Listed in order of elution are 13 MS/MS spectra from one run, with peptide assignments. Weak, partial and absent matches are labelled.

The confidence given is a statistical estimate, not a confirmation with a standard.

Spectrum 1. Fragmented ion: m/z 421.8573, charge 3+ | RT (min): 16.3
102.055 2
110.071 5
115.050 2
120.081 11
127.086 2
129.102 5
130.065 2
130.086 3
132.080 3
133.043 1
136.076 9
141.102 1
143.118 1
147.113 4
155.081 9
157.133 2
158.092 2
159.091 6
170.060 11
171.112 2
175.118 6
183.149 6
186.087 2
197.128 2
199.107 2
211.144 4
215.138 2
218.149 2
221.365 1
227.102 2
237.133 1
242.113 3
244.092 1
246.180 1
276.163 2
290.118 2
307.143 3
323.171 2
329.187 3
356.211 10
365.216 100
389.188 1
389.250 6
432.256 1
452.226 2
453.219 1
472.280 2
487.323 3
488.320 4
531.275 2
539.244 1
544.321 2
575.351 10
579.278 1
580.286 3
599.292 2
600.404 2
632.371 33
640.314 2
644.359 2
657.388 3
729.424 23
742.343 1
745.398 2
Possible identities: {"WGDAGHYAVC[Carbamidomethyl]K": "90%"}
Explained intensity: 13%
Bonds covered: 6 of 10
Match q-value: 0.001
Ions assigned:
ion	m/z
Imm-Y	136.076
Imm-W	159.091
y1-H2O	129.102
Imm-H	110.071
y1	147.113
y2	307.143
y1-NH3	130.086
y2-NH3	290.118
y5	640.314
y8++	453.219
Imm-C(cam)	133.043
y10++	539.244
y6++	389.188

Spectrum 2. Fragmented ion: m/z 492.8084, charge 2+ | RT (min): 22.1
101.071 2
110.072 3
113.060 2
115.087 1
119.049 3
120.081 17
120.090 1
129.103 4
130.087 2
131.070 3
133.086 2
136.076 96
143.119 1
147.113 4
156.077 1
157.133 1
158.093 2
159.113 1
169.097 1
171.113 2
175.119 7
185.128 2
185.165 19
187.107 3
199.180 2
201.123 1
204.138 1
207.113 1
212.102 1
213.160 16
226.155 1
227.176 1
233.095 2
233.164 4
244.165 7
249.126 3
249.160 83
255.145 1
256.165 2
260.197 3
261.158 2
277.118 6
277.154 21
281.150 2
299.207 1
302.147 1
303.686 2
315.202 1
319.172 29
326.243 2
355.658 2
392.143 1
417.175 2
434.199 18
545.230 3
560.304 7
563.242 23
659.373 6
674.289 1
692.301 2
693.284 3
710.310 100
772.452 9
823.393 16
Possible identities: {"VLLVTGSAPK": "85%"}
Explained intensity: 14%
Bonds covered: 6 of 9
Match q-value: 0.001
Ions assigned:
ion	m/z
a2	185.165
b2	213.160
y8	772.452
y6	560.304
y2	244.165
y7	659.373
y1-H2O	129.103
y1	147.113
y1-NH3	130.087
b3	326.243
y3	315.202
y2-H2O	226.155

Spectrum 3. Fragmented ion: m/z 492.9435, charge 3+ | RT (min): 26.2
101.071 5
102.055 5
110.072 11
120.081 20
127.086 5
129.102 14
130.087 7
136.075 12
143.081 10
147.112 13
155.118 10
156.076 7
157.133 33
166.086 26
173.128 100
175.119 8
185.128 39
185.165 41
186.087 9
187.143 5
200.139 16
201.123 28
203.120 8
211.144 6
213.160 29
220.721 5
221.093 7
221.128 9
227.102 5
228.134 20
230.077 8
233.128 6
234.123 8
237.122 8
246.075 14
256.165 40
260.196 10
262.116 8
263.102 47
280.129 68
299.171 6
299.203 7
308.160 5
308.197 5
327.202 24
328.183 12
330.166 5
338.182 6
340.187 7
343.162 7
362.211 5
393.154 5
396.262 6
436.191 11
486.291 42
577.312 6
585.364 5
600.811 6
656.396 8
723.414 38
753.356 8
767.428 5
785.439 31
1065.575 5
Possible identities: {"IANLDNIPSHGVVK": "70%"}
Ions assigned:
ion	m/z
y3++	173.128
GVV internal	256.165
b2	185.128
y7	723.414
a2	157.133
y1-H2O	129.102
y1	147.112
Imm-H	110.072
y1-NH3	130.087
NLD internal	343.162
b3	299.171
PSHGVV internal	577.312
y7++	362.211
y10	1065.575

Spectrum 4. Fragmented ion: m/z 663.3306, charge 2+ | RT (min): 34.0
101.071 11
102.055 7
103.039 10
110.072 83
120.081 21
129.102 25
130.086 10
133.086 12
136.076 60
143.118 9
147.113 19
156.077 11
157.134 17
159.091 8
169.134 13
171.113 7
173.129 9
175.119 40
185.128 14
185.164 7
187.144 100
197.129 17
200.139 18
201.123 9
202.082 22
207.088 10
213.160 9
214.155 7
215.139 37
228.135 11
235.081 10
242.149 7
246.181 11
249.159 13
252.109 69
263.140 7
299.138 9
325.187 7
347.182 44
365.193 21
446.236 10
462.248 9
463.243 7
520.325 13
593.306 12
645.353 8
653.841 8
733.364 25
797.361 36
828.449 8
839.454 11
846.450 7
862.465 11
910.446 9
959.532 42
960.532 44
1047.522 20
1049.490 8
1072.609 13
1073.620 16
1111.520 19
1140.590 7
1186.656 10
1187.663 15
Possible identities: {"TLSNLGM[Oxidation]FGVDR": "99%"}
Explained intensity: 29%
Bonds covered: 6 of 11
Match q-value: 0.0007
Ions assigned:
ion	m/z
a2	187.144
y1	175.119
b2	215.139
y7	797.361
y7-CH4SO	733.364
Imm-F	120.081
y10-CH4SO	1047.522
y10	1111.520
b2-H2O	197.129
y5	593.306
y4	446.236
y8	910.446
y8-CH4SO	846.450

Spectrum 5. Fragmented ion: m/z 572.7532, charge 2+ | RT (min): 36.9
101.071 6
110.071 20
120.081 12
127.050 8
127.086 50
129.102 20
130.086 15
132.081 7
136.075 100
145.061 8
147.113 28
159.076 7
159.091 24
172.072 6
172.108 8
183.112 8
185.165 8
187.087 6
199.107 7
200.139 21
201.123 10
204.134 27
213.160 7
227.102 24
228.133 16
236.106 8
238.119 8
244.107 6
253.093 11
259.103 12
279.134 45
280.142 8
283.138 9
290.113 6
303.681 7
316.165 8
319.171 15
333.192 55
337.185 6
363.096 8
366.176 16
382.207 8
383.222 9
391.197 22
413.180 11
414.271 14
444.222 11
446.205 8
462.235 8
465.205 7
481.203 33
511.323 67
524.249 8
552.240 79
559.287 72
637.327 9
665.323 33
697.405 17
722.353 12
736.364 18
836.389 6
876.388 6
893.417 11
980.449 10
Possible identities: unidentified

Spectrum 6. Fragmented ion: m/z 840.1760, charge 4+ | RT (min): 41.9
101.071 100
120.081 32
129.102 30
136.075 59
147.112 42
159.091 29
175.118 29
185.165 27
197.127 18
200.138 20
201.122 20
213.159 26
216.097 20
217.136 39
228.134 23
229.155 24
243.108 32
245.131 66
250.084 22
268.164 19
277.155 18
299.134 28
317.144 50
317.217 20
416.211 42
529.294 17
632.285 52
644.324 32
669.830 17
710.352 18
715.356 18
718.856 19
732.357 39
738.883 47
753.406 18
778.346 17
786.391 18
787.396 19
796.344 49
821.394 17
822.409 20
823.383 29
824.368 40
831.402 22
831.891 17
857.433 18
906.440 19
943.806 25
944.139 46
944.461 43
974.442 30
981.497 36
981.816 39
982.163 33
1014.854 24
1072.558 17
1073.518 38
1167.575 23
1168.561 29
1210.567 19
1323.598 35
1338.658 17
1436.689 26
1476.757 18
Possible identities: {"TSQVIIMNHPGQIGNGYAPVLDC[Carbamidomethyl]HTSHIAVK": "60%"}
Ions assigned:
ion	m/z
Imm-Q	101.071
Imm-Y	136.075
b3	317.144
b14++	738.883
y26+++ M+1	944.139
y1	147.112
b4	416.211
y27+++	981.497
y1-H2O	129.102
b3-H2O	299.134
y26+++	943.806
y2-NH3	229.155
y3	317.217
b15-NH3++	787.396
APV internal	268.164
b14	1476.757
b5	529.294

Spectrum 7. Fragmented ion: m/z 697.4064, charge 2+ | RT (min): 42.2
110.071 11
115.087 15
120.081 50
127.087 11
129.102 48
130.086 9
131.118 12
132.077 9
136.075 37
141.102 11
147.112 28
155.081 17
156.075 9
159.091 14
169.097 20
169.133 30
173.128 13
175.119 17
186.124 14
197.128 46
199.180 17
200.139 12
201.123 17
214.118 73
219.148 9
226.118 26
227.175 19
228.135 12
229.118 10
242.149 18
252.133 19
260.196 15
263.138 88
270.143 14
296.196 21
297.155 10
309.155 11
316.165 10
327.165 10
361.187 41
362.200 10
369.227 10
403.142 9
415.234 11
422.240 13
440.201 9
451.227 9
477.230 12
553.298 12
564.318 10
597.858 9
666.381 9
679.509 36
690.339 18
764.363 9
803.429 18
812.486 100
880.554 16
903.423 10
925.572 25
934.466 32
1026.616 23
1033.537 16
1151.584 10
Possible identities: {"AAGPATLPENVLLK": "99%"}
Explained intensity: 23%
Bonds covered: 7 of 13
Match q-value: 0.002
Ions assigned:
ion	m/z
y7	812.486
y1-H2O	129.102
y1	147.112
y8	925.572
y9	1026.616
y2	260.196
a2	115.087
b4	297.155
b7-H2O	564.318
y1-NH3	130.086
b6-H2O	451.227
y11++	597.858

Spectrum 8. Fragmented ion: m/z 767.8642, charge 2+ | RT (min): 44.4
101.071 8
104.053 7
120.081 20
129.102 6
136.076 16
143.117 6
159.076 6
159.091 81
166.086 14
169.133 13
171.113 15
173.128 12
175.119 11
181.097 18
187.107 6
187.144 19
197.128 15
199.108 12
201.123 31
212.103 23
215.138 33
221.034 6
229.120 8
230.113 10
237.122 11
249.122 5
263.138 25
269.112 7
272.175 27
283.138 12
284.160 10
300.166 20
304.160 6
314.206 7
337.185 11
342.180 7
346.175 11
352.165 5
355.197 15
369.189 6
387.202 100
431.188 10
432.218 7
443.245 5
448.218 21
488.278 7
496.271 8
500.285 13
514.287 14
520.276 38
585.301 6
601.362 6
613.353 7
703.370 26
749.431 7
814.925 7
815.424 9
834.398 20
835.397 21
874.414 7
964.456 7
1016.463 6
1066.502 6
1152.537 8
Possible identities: {"TLVEAVAENC[Carbamidomethyl]PNAF": "99%"}
Explained intensity: 19%
Bonds covered: 8 of 13
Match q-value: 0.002
Ions assigned:
ion	m/z
b2	215.138
y4	448.218
Imm-F	120.081
a2	187.144
b2-H2O	197.128
y1	166.086
b5	514.287
y2	237.122
y4-NH3	431.188
b5-H2O	496.271
b3	314.206
b6	613.353
b4	443.245

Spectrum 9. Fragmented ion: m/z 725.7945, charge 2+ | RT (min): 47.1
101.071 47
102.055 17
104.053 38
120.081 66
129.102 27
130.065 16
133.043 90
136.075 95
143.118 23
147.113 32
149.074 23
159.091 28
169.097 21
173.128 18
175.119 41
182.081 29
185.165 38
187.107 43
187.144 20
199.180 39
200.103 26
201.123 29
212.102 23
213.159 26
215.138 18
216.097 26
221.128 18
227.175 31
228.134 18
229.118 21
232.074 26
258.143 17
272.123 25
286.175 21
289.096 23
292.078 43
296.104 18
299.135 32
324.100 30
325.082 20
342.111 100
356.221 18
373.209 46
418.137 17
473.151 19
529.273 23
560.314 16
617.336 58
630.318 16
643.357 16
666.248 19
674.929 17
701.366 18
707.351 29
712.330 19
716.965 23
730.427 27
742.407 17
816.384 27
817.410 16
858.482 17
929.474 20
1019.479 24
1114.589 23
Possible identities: {"TFC[Carbamidomethyl]QELAQMC[Carbamidomethyl]Y": "65%"}
Ions assigned:
ion	m/z
y2	342.111
Imm-Y	136.075
Imm-C(cam)	133.043
Imm-F	120.081
Imm-Q	101.071
Imm-M	104.053
y2-H2O	324.100
y1	182.081
b5	666.248
y3	473.151
a2	221.128
Imm-E	102.055
C[Carbamidomethyl]QE internal	418.137

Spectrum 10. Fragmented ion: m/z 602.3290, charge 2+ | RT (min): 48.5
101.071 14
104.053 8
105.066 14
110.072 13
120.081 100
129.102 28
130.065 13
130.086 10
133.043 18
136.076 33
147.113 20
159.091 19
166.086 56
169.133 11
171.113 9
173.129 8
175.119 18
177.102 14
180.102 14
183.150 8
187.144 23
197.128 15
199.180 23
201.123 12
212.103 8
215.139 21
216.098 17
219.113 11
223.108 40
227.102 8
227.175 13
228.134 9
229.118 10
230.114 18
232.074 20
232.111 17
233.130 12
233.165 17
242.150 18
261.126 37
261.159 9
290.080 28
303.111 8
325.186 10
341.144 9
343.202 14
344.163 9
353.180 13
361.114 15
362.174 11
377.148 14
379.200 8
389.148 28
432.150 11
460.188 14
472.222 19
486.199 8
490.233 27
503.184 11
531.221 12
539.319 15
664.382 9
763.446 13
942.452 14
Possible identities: {"IGAVHSVVFAGF": "99%"}
Explained intensity: 24%
Bonds covered: 6 of 11
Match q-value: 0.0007
Ions assigned:
ion	m/z
Imm-F	120.081
y1	166.086
y2	223.108
b3	242.150
b8	763.446
Imm-H	110.072
GAV internal	228.134
b7	664.382
b2	171.113

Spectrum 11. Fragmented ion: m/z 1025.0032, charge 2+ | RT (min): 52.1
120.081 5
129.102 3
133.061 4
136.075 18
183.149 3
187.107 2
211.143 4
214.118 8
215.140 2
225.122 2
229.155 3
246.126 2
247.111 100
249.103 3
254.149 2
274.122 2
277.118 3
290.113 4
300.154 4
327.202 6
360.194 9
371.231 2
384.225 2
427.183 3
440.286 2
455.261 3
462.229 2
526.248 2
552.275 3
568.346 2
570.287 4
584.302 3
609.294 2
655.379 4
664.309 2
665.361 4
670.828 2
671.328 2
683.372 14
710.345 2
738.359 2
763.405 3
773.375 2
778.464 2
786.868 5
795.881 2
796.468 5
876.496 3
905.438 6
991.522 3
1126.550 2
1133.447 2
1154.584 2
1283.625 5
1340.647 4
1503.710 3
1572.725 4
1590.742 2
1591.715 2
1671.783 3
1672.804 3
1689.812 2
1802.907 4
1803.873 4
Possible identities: {"VNLIGEHIDYEGYSVLPM": "99%"}
Explained intensity: 63%
Bonds covered: 13 of 17
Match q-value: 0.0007
Ions assigned:
ion	m/z
y2	247.111
Imm-Y	136.075
y3	360.194
b2	214.118
b3	327.202
b11	1283.625
b14-H2O++	786.868
b16	1802.907
b14-H2O	1572.725
LP internal	211.143
IGE internal	300.154
b12	1340.647
b8	876.496
b7	763.405
b9	991.522
LP-CO internal	183.149
b13	1503.710
b10	1154.584
b12++ M+1	671.328
b12++	670.828
b14	1590.742
b15	1689.812
b14++	795.881
SV internal	187.107
b4	440.286
y14-H2O	1591.715

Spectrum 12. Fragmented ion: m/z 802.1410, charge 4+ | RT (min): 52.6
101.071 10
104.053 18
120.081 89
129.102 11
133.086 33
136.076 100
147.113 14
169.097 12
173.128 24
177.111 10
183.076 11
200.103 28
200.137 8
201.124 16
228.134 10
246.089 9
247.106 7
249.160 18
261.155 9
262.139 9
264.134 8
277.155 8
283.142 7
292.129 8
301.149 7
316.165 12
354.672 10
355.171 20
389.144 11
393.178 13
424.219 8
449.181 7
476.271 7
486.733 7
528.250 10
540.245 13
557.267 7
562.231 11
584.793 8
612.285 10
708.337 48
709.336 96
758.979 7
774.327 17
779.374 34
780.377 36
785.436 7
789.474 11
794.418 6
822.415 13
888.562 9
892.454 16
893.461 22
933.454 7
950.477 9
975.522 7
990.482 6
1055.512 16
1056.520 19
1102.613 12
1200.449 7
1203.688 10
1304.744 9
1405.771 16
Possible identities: {"TVNNQMVNATLMNIADNPTNVQLPGMYNK": "90%"}
Explained intensity: 36%
Bonds covered: 9 of 28
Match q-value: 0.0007
Ions assigned:
ion	m/z
Imm-Y	136.076
y6	709.336
a2	173.128
y6++	355.171
Imm-M	104.053
b2	201.124
y1	147.113
b5-NH3	540.245
y7	822.415
y1-H2O	129.102
y5	612.285
Imm-Q	101.071
y2	261.155
y8	950.477
y3	424.219
y8-NH3	933.454
b5	557.267

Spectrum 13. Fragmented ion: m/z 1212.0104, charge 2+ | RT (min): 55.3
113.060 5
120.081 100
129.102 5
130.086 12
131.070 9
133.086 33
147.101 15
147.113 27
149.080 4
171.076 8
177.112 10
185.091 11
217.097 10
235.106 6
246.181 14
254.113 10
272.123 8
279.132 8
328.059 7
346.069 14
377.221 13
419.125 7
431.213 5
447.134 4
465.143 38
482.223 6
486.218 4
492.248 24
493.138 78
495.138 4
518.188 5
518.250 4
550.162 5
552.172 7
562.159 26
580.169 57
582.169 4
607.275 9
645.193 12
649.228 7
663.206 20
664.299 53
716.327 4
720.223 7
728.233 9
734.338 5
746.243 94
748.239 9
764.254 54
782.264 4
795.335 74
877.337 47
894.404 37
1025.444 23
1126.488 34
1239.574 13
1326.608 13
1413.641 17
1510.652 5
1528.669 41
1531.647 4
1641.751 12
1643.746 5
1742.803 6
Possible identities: {"C[Pyro-carbamidomethyl]SDFSTTIDSSLTMVMGDDMVK": "70%"}
Ions assigned:
ion	m/z
Imm-F	120.081
b4	493.138
y7	795.335
b5	580.169
b7-H2O	764.254
y6	664.299
b8-H2O	877.337
y14	1528.669
a4	465.143
y8	894.404
y10	1126.488
y1	147.113
b5-H2O	562.159
y4	492.248
y9	1025.444
b6-H2O	663.206
y13	1413.641
b3	346.069
y2	246.181
y3	377.221
y12	1326.608
y11	1239.574
y15	1641.751
y1-NH3	130.086
FS-H2O internal	217.097
y5	607.275
MGDD internal	419.125
a5	552.172
b3-H2O	328.059
y16	1742.803
FS internal	235.106
TTID internal	431.213
y1-H2O	129.102
y14-H2O	1510.652
b7	782.264

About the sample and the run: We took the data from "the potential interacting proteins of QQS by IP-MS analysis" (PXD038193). Biological source: Arabidopsis thaliana. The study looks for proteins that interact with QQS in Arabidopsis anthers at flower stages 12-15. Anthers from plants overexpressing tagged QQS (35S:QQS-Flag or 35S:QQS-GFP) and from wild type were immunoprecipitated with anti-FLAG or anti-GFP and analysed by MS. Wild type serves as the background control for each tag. The proteins were cleaved with trypsin. Instrument: LTQ (fragmentation by HCD).